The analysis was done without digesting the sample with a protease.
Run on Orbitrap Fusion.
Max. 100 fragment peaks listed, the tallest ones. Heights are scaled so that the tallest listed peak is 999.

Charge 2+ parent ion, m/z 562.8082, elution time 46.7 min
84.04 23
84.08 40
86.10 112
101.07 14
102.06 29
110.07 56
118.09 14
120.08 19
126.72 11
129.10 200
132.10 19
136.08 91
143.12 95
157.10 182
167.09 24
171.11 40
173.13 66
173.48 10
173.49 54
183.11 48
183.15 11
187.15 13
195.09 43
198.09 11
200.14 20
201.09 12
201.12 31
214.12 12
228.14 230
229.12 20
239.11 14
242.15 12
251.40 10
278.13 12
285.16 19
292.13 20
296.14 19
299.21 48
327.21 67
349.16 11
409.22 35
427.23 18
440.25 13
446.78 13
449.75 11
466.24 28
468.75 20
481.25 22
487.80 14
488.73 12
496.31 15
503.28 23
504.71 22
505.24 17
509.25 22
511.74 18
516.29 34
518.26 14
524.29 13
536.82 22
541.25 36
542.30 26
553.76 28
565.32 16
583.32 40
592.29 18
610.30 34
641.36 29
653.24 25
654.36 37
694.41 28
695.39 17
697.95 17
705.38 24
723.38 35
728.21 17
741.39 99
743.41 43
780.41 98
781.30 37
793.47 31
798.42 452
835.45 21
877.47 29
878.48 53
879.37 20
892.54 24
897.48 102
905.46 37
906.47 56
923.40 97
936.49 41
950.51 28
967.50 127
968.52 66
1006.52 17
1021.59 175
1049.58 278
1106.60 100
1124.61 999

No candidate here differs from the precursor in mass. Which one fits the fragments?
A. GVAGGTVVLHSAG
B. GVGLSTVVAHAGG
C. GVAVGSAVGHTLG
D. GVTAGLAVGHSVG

Option C: GVAVGSAVGHTLG. b and y ions that find a matching peak: 9 for A, 6 for B, 16 for C and 4 for D.

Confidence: 99%
Fragment assignments: 86.10 = immonium L/I | 110.07 = immonium H | 129.10 = a2 | 157.10 = b2 | 167.09 = internal-GH-CO | 171.11 = y2-H2O | 195.09 = internal-GH | 200.14 = a3 | 228.14 = b3 | 239.11 = internal-HT | 278.13 = internal-GHT-H2O | 296.14 = internal-GHT | 299.21 = a4 | 327.21 = b4 | 409.22 = y4-H2O | 427.23 = y4 | 466.24 = y5-H2O | 468.75 = b11(2+) | 516.29 = b12-H2O(2+) | 542.30 = b7 | 565.32 = y6-H2O | 583.32 = y6 | 641.36 = b8 | 654.36 = y7 | 723.38 = y8-H2O | 741.39 = y8 | 780.41 = y9-H2O | 798.42 = y9 | 835.45 = b10 | 897.48 = y10 | 936.49 = b11 | 950.51 = y11-H2O | 968.52 = y11 | 1021.59 = a12 | 1049.58 = b12 | 1124.61 = precursor